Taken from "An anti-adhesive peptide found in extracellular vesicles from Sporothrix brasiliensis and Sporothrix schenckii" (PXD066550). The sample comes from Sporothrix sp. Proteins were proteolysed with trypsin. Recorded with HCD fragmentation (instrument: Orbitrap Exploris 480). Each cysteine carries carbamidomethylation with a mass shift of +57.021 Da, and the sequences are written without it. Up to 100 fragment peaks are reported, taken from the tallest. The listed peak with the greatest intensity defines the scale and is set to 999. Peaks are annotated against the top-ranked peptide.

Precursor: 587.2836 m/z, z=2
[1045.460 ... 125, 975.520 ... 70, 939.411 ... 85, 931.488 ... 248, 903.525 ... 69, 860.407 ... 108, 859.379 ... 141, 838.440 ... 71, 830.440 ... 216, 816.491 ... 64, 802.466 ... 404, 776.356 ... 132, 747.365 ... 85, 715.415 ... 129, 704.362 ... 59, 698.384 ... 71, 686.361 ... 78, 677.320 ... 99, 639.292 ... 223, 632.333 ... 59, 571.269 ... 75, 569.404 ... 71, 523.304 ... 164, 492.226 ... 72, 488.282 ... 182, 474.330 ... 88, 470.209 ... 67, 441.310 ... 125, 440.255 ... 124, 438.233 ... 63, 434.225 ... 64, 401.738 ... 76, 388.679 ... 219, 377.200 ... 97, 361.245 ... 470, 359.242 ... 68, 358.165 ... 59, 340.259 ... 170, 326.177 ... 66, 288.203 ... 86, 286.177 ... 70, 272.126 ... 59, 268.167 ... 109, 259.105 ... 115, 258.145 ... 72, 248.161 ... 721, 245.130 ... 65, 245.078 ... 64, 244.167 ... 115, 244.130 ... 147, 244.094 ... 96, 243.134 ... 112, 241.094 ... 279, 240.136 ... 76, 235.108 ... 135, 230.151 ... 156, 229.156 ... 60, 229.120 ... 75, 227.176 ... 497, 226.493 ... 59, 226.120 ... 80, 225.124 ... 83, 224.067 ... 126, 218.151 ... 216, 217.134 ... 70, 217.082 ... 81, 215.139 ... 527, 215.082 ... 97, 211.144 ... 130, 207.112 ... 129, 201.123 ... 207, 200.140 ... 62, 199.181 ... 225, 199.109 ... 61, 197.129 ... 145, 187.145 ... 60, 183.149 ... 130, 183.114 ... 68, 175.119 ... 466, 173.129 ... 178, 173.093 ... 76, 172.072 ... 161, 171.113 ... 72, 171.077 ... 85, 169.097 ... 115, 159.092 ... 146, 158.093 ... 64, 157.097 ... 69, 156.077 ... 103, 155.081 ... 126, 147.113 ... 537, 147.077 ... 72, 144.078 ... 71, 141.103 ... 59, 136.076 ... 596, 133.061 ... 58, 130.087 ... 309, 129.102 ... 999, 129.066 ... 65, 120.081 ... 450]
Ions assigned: 120.08 = immonium F, 129.10 = y1-H2O, 130.09 = y1-NH3, 136.08 = immonium Y, 147.11 = y1, 159.09 = immonium W, 200.14 = y2-H2O, 201.12 = y2-NH3, 218.15 = y2, 434.23 = y4, 859.38 = y7, 1045.46 = y8
Call: KWDYFTDAK
Est. probability: 99%
Mods: none
Elemental formula: C56H76N12O16
Error: +2.1 ppm
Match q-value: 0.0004
From protein: ubiquitinyl hydrolase 1 (UBP15, A0ABP0BI51)
Location: 828-836
Measured neutral mass: 1172.553 Da
Residues whose order the peaks leave open: D3-F5, T6-D7